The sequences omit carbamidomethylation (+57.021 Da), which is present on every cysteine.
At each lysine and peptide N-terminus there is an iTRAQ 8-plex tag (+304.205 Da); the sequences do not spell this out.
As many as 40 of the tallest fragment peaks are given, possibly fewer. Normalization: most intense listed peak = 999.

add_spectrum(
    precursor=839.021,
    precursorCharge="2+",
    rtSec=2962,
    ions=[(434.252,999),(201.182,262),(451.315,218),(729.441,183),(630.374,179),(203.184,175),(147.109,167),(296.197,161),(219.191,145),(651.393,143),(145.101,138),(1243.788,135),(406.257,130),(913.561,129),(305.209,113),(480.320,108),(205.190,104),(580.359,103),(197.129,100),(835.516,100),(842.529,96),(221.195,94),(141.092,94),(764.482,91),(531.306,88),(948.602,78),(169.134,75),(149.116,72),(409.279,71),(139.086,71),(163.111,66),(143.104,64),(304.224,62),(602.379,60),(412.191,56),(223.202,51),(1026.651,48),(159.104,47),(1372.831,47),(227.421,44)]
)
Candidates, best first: {"EPVVLALAEK": "99%"}
Cleavages seen: 9 of 9
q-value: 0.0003
Observed mass: 1676.027 Da
Order not fixed by the main ion series: none
Interpreted peaks: 169.134 = int PV-CO, 197.129 = int PV, 296.197 = int PVV, 305.209 = intact tag, 406.257 = a(1), 409.279 = int PVVL, 434.252 = b(1), 451.315 = y(1), 480.320 = int PVVLA, 531.306 = b(2), 580.359 = y(2), 602.379 = a(3), 630.374 = b(3), 651.393 = y(3), 729.441 = b(4), 764.482 = y(4), 835.516 = y(5), 842.529 = b(5), 913.561 = b(6), 948.602 = y(6), 1026.651 = b(7), 1243.788 = y(9)

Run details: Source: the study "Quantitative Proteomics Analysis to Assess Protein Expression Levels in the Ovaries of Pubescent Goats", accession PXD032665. This sample is of Capra hircus origin. Sample conditions: strain: Anhui white goat; material: ovary; itraq mix: prepubertal and pubertal ovaries. Digest: trypsin. Instrument used: Q Exactive HF.